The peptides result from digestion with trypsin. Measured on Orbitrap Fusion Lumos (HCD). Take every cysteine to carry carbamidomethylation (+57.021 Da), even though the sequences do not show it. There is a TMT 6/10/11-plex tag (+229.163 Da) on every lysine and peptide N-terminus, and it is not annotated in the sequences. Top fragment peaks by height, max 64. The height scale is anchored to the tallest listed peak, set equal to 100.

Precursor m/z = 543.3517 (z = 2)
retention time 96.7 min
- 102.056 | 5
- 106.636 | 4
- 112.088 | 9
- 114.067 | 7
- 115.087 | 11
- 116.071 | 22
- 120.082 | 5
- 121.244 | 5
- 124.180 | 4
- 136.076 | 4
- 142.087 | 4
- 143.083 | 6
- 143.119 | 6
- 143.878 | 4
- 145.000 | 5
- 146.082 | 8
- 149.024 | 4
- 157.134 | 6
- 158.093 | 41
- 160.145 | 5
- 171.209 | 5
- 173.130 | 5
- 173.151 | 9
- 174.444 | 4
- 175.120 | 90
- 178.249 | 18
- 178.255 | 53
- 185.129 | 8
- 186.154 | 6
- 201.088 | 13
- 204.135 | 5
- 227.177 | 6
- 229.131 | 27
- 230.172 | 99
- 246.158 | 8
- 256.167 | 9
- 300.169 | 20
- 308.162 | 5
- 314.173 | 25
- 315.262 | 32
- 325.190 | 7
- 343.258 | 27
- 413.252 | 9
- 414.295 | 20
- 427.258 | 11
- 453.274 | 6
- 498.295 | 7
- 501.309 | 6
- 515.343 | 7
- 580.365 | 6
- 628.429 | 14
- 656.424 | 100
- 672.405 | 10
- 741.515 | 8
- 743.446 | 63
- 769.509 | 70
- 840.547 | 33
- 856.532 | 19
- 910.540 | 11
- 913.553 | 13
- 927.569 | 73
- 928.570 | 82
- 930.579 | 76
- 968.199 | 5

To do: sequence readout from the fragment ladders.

Since the precursor at m/z 543.3517 has charge 2+, its neutral mass is 1084.689 Da.

y-ion series, C-terminus onward, starting at 19.018 (water plus a proton):
y1 175.120: +156.102 = R
y2 246.158: +71.038 = A
y? 672.405: +426.247 = a gap (residues unknown)
y? 743.446: +71.041 = A
Gap between the last y ion and the whole peptide (MH+): 342.25 = L/I with the terminal +229.16

The b ladder begins at 1.007 (a proton) and is read from the N-terminus:
b1 343.258: +342.251 = L/I with the terminal +229.16
b2 414.295: +71.037 = A
b4 656.424: +242.129 = a gap that fits E + L/I (order open)
b5 769.509: +113.085 = L/I
b6 840.547: +71.038 = A
Step from the final b ion to the whole peptide (MH+ - H2O): 227.14 = a gap that fits A + R, or L/I + N, or Q + V (order open)

These steps get as far as LA<gap 242.129>LAAR, leaving the gaps open. L is written for L/I.

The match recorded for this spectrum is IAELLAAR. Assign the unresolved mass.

242.129 Da is EL, whose residues add up to 242.127.
Calculated mass 1084.681 Da; observed 1084.689 Da.

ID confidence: near certain
Annotation: 175.120 = y1+; 246.158 = y2+; 672.405 = y6+; 743.446 = y7+; 343.258 = b1+; 414.295 = b2+; 656.424 = b4+; 769.509 = b5+; 840.547 = b6+; 158.093 = y1-NH3+; 229.131 = y2-NH3+; 300.169 = y3-NH3+; 413.252 = y4-NH3+; 315.262 = a1+; 515.343 = a3+; 628.429 = a4+; 741.515 = a5+; 115.087 = internal-AA-CO; 143.083 = internal-AA; 157.134 = internal-LA-CO; 185.129 = internal-LA; 201.088 = internal-AE; 227.177 = internal-LL; 256.167 = internal-LAA; 314.173 = internal-AEL; 427.258 = internal-AELL; 102.056 = immonium E; 112.088 = immonium R-NH3; 230.172 = tag ion